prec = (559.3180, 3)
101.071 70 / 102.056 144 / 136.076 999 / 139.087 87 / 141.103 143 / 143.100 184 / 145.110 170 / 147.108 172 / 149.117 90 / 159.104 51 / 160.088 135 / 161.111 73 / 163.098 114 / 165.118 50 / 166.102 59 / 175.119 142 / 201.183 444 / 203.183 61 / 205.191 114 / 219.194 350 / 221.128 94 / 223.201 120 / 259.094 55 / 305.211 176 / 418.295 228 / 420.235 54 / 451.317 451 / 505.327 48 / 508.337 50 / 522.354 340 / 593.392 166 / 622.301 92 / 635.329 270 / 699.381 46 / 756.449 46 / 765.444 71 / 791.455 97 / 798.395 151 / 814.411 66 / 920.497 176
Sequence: [iTRAQ8plex]-ISTGQEYAAK[iTRAQ8plex] [0.99]
Formula: C60[13C]14H122N18[15N]2O23 | Calculated monoisotopic mass: 1674.9402 Da | Precursor mass error: -4.8 ppm | Intensity explained: 46% | Backbone bonds with an ion: 7 of 9 | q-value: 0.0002 | Observed mass: 1674.932 Da | Order taken from the database: T3-Q5
Peak assignments:
ion	m/z
Q immonium	101.071
E immonium	102.056
Y immonium	136.076
cleaved tag	305.211
b1	418.295
y1	451.317
b2	505.327
y2	522.354
y3	593.392
y4	756.449
b5	791.455
b6	920.497

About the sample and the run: This one is from Acanthochromis polyacanthus. The digesting enzyme was trypsin. Recorded on Q Exactive HF.